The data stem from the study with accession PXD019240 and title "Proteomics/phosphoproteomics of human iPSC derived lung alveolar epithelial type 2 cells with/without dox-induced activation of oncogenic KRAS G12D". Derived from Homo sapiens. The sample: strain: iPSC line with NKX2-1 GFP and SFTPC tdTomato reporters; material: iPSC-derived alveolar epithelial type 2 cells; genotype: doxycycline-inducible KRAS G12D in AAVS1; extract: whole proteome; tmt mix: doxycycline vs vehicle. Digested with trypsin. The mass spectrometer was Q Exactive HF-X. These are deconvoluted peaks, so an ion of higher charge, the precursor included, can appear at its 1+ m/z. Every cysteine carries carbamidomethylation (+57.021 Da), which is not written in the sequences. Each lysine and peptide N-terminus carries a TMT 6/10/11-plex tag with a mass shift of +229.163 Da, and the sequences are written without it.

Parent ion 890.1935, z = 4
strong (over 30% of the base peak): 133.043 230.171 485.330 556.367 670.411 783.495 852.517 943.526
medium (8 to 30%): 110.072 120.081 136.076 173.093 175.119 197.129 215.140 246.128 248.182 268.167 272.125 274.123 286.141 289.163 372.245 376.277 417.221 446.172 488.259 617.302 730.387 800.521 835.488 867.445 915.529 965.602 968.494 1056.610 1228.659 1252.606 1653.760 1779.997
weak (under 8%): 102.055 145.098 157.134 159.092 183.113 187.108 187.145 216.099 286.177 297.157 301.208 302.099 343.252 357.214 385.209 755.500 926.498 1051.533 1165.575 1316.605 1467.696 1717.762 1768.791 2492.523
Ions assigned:
| m/z | ion |
|---|---|
| 175.12 | y_1 |
| 289.16 | y_2 |
| 417.22 | y_3 |
| 488.26 | y_4 |
| 617.30 | y_5 |
| 730.39 | y_6 |
| 867.45 | y_7 |
| 968.49 | y_8 |
| 1316.61 | y_11 |
| 1717.76 | y_15 |
| 301.21 | b_1 |
| 372.25 | b_2 |
| 485.33 | b_3 |
| 556.37 | b_4 |
| 670.41 | b_5 |
| 783.50 | b_6 |
| 943.53 | b_7 |
| 1056.61 | b_8 |
| 1228.66 | b_10 |
| 1051.53 | y_9-CH4SO |
| 1165.58 | y_10-CH4SO |
| 1252.61 | y_11-CH4SO |
| 1467.70 | y_13-CH4SO |
| 1653.76 | y_15-CH4SO |
| 1768.79 | y_16-CH4SO |
| 926.50 | b_7-NH3 |
| 755.50 | a_6 |
| 915.53 | a_7 |
| 145.10 | TA-CO internal |
| 173.09 | TA internal |
| 187.15 | IT-CO internal |
| 197.13 | IT-H2O internal |
| 215.14 | IT internal |
| 216.10 | NT internal |
| 246.13 | LC-CO internal |
| 268.17 | ITA-H2O internal |
| 272.13 | GDV internal |
| 274.12 | LC internal |
| 286.14 | IGD internal |
| 286.18 | ITA internal |
| 302.10 | DGE internal |
| 385.21 | IGDV internal |
| 446.17 | CIGD internal |
| 102.06 | imm E |
| 110.07 | imm H |
| 133.04 | imm C(cam) |
| 230.17 | cleaved tag |
Likeliest peptide: AALANLCIGDVITAIDGENTSNM(+15.99)THLEAQNR
Confidence: 99%
Molecular formula: C144[13C]4H246N43[15N]O53S2
Theoretical neutral mass: 3556.7453 Da
Backbone bonds with an ion: 19 of 30
Species: Homo sapiens
Precursor neutral mass: 3556.745 Da